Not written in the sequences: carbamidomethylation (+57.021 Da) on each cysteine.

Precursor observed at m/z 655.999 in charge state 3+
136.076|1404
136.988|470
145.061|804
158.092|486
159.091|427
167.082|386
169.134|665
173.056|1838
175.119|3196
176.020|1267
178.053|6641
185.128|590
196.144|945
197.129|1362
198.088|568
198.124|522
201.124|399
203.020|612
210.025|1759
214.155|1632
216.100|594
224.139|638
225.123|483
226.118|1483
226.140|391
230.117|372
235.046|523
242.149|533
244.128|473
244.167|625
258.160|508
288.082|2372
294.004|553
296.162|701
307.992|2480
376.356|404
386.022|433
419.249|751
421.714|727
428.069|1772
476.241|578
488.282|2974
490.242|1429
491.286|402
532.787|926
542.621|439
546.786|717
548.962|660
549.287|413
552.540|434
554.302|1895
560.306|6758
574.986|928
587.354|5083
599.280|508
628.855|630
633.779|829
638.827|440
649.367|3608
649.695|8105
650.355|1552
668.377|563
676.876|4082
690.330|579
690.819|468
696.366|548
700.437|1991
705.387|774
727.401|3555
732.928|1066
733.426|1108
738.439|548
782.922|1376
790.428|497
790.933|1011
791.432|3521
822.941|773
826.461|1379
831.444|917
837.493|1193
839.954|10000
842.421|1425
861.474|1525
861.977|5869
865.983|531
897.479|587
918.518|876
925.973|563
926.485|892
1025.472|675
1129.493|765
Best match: N[Deamidated]GDPQTPRFDHLVAIER
Est. probability: 98%
Could also be: none
Mods: deamidation on N1
Elemental formula: C85H132N26O28
Share of listed intensity explained: 41%
Cleavages seen: 11 of 16
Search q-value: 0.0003
Source protein: D-glutamate cyclase, mitochondrial (DGLUCY, Q7Z3D6)
Species: Homo sapiens
Order taken from the database: P7-D10, A14-E16
Peak annotations: a2+ at 145.061, y1-NH3+ at 158.092, b2+ at 173.056, y1+ at 175.119, b3+ at 288.082, y7++ at 419.249, y4+ at 488.282, y14+++ at 560.306, y5+ at 587.354, b11++ at 633.779, y11++ at 676.876, b12++ at 690.330, y6+ at 700.437, y12++ at 727.401, y13-NH3++ at 782.922, y13++ at 791.432, y14-NH3++ at 831.444, y7+ at 837.493, y14++ at 839.954, y15++ at 897.479, y16++ at 925.973, b10+ at 1129.493

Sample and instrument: Species listed for the study: Homo sapiens and Mus musculus. The digesting enzyme was trypsin. The instrument used was Q Exactive.